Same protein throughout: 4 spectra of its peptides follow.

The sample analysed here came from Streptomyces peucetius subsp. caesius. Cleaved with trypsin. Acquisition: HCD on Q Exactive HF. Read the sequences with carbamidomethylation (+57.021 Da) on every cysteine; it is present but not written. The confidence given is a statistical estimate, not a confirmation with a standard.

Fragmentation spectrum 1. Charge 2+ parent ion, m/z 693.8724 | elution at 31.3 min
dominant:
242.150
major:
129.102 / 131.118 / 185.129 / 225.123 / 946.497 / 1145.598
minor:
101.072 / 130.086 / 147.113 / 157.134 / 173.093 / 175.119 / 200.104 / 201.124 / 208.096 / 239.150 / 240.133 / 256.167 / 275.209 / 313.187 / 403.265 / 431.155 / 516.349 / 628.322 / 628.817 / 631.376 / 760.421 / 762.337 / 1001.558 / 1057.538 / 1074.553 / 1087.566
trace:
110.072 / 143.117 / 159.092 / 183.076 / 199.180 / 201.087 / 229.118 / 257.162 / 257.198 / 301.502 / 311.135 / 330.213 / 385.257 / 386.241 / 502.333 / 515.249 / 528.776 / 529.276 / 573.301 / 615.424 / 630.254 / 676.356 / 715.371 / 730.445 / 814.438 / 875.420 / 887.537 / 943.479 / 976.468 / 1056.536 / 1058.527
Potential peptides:
  LQAQWEDIQKK (99%)
Assignments: 101.072 is immonium Q, 129.102 is y1-H2O, 130.086 is y1-NH3, 147.113 is y1, 159.092 is immonium W, 200.104 is internal QA, 201.124 is internal DI-CO, 225.123 is b2-NH3, 229.118 is internal DI, 242.150 is b2, 257.162 is internal QK, 257.198 is y2-H2O, 275.209 is y2, 313.187 is b3, 385.257 is y3-H2O, 386.241 is y3-NH3, 403.265 is y3, 431.155 is internal WED, 516.349 is y4, 528.776 is y8-H2O++, 529.276 is y8-NH3++, 573.301 is y9++, 628.322 is y10-H2O++, 628.817 is y10-NH3++, 631.376 is y5, 760.421 is y6, 946.497 is y7, 1056.536 is y8-H2O, 1057.538 is y8-NH3, 1074.553 is y8, 1145.598 is y9

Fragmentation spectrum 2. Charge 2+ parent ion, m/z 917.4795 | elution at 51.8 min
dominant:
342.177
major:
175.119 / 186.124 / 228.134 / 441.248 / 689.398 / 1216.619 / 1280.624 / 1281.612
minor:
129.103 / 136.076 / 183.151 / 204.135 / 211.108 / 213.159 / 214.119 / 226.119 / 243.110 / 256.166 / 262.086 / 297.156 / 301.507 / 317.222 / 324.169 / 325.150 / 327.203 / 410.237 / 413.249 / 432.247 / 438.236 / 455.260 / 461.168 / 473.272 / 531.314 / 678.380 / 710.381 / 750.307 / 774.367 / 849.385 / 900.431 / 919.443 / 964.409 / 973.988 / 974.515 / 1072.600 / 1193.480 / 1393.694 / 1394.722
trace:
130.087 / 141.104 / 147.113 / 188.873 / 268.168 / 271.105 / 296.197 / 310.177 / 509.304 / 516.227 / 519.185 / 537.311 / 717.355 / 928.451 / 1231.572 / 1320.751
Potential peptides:
  VQNVLPSM[Oxidation]EAAFVDIGK (99%)
Assignments: 129.103 is y1-H2O, 130.087 is y1-NH3, 147.113 is y1, 186.124 is y2-H2O, 204.135 is y2, 211.108 is b2-NH3, 228.134 is b2, 317.222 is y3, 324.169 is b3-H2O, 325.150 is b3-NH3, 327.203 is internal NVL, 342.177 is b3, 413.249 is a4, 432.247 is y4, 441.248 is b4, 455.260 is internal QNVL, 461.168 is internal PSM[Oxidation]E, 531.314 is y5, 537.311 is b5-NH3, 678.380 is y6, 1216.619 is y12-CH4SO, 1280.624 is y12, 1393.694 is y13

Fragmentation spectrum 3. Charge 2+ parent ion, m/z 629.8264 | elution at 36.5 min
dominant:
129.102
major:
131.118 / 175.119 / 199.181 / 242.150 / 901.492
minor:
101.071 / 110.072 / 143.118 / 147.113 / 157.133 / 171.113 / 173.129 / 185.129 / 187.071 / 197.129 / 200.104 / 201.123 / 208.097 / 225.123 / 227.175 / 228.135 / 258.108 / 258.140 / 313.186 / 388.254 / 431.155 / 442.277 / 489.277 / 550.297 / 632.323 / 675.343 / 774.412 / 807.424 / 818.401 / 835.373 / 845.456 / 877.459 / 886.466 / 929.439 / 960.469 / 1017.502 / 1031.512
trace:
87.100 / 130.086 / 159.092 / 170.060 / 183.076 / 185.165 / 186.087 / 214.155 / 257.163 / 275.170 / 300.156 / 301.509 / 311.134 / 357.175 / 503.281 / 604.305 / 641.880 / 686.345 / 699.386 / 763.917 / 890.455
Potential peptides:
  LQAQWEDIQK (99%)
Assignments: 101.071 is immonium Q, 129.102 is y1-H2O, 130.086 is y1-NH3, 147.113 is y1, 159.092 is immonium W, 214.155 is a2, 225.123 is b2-NH3, 242.150 is b2, 275.170 is y2, 313.186 is b3, 357.175 is internal DIQ, 388.254 is y3, 431.155 is internal WED, 503.281 is y4, 632.323 is y5, 818.401 is y6, 929.439 is y7-NH3, 1017.502 is y8

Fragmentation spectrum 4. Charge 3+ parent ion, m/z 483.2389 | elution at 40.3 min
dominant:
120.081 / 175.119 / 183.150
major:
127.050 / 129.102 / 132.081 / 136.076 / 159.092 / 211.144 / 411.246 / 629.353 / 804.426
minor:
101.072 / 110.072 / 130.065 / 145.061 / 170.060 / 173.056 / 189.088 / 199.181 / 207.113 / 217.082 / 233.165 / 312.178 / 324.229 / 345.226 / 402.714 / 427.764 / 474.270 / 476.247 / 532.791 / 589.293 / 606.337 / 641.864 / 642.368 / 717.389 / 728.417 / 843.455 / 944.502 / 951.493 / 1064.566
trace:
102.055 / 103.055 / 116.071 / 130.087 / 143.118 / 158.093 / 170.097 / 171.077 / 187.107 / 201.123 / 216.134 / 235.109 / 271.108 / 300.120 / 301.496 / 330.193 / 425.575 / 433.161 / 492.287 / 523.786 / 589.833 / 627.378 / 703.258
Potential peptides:
  WTSETDVFAVHR (99%)
Assignments: 102.055 is immonium E, 110.072 is immonium H, 120.081 is immonium F, 158.093 is y1-NH3, 159.092 is immonium W, 175.119 is y1, 312.178 is y2, 411.246 is y3, 433.161 is internal SETD, 629.353 is y5, 728.417 is y6, 843.455 is y7, 944.502 is y8

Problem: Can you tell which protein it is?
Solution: Rne/Rng family ribonuclease (OGH68_11815, A0ABY6I5J3).

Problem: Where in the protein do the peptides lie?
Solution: VQNVLPSMEAAFVDIGK (710-726), LQAQWEDIQK (846-855), LQAQWEDIQKK (846-856), WTSETDVFAVHR (917-928).

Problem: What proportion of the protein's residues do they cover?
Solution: In residues: 40 of 1395, or 3%.